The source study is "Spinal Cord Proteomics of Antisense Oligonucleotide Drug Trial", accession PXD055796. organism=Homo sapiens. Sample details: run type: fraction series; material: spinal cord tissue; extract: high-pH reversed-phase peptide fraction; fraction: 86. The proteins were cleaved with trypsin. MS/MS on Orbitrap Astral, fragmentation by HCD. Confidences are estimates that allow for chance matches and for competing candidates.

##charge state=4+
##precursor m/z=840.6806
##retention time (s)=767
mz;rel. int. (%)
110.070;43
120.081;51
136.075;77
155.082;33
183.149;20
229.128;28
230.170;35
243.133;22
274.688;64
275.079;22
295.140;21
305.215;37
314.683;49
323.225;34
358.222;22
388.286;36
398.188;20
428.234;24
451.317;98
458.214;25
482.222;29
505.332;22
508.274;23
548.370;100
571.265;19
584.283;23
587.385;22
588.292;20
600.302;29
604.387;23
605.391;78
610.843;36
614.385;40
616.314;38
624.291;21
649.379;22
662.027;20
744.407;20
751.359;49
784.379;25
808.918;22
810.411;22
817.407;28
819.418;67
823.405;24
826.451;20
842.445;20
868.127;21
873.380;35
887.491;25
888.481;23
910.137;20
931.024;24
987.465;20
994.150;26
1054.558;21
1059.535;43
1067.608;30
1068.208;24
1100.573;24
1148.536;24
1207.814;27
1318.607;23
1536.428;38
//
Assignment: ELEQVC[+57.0215]NPIISGLYQGAGGPGPGGFGAQGPK[+304.2071], probability 0.60; or something else, probability 0.40
Ions assigned:
451.317,y1
548.370,y2
274.688,y2++
605.391,y3
243.133,b2
873.380,b7
587.385,y3-H2O
482.222,b4-H2O
120.081,immonium F
136.075,immonium Y
305.215,cleaved tag